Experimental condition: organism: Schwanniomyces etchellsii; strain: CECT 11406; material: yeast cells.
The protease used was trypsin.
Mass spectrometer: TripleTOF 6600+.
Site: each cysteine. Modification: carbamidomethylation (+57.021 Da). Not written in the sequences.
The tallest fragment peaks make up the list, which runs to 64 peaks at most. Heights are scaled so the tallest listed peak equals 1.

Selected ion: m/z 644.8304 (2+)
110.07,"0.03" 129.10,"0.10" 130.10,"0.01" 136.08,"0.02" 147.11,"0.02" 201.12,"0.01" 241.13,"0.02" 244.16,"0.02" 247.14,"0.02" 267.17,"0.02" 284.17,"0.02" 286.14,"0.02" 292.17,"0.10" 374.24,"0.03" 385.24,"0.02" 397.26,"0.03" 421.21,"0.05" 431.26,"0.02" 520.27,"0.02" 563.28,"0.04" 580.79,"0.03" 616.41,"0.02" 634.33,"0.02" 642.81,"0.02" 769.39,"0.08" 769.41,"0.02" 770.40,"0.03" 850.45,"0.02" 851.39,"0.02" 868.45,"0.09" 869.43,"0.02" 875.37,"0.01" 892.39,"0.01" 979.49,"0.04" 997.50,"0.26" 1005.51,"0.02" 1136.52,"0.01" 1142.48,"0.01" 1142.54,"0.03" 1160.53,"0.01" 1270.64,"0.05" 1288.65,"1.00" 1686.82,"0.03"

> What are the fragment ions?
1288.65 prec, 997.50 y(8), 129.10 y(1)-H2O, 292.17 b(2), 868.45 y(7), 769.39 y(6), 421.21 b(3), 979.49 y(8)-H2O, 1142.54 b(9), 110.07 imm H, 397.26 y(3), 147.11 y(1), 284.17 y(2), 1005.51 b(8), 136.08 imm Y, 634.33 b(5), 850.45 y(7)-H2O, 875.37 b(7)-NH3

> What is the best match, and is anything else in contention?
1. YKEVNEELHK: high

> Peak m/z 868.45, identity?
m/z 868.45 is y(7): the last 7 residues (VNEELHK), charge 1+.

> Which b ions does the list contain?
b2, b3, b5, b8 and b9.

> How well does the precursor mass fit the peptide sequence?
The theoretical m/z is 644.8302, which gives an error of +0.3 ppm.